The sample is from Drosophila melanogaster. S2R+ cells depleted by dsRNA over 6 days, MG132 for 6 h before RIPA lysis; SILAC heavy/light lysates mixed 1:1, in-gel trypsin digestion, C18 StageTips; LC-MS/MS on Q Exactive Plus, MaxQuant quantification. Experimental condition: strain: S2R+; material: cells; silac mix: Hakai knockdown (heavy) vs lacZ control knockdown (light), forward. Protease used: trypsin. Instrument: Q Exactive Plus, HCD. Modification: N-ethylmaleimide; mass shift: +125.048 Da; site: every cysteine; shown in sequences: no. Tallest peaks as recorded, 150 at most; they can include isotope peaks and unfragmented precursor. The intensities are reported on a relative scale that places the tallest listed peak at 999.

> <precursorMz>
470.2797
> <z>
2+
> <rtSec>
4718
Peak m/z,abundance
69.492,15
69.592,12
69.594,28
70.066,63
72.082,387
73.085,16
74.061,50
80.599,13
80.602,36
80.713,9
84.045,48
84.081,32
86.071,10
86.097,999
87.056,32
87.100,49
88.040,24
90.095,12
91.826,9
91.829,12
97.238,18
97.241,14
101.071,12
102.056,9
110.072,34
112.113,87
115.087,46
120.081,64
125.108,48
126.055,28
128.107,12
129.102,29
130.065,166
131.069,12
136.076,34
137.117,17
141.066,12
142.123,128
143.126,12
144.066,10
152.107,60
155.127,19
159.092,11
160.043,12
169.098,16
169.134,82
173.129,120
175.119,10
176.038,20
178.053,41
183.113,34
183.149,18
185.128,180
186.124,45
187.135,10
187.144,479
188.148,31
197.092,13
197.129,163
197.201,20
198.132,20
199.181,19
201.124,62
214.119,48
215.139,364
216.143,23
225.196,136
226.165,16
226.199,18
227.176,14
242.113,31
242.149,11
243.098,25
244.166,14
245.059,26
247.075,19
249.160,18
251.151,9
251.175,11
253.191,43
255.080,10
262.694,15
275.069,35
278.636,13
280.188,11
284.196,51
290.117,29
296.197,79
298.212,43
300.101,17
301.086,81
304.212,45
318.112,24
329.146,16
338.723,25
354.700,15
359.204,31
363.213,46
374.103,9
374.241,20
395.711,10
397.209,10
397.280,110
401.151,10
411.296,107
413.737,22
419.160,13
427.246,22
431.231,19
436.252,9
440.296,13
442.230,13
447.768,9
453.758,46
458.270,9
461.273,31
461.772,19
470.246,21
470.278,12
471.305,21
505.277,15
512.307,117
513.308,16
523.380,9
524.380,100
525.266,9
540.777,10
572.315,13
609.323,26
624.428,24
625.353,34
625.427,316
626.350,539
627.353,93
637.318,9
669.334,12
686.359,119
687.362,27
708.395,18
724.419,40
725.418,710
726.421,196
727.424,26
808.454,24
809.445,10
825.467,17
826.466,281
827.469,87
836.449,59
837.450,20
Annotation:
- 185.128: y(1) +R(+10)
- 284.196: y(2) +V
- 397.280: y(3) +L
- 512.307: y(4) +D
- 626.350: y(5) +N
- 725.418: y(6) +V
- 363.213: y(6)++
- 826.466: y(7) +T
- 413.737: y(7)++
- 215.139: b(2) +LT
- 609.323: y(5)-NH3
- 708.395: y(6)-NH3
- 354.700: y(6)-NH3++
- 808.454: y(7)-H2O
- 809.445: y(7)-NH3
- 197.129: b(2)-H2O
- 296.197: b(3)-H2O
- 525.266: b(5)-H2O
- 187.144: a(2)
- 461.273: parent-H2O++
- 470.278: parent++
- 173.129: internal TV-CO
- 183.113: internal TV-H2O
- 186.124: internal VN-CO
- 201.124: internal TV
- 214.119: internal VN
- 329.146: internal VND
- 442.230: internal VNDL
- 72.082: imm. V
- 74.061: imm. T
- 86.097: imm. L/I
- 87.056: imm. N
- 88.040: imm. D
- 73.085: imm. V M+1
- 87.100: imm. L/I M+1
- 188.148: a(2) M+1
- 198.132: b(2)-H2O M+1
- 216.143: b(2) M+1
- 461.772: parent-H2O++ M+1
- 513.308: y(4) M+1
- 627.353: y(5) M+1
- 726.421: y(6) M+1
- 727.424: y(6) M+2
- 827.469: y(7) M+1
Proposed sequence: LTVNDLVR(+10)
Confidence in the match: 99%
Close rivals: n/a
Mods: a heavy SILAC label on R8
Molecular formula: C34[13C]6H72N8[15N]4O13
Explained intensity: 63%
Neutral mass: 938.545 Da
Order not fixed by the main ion series: none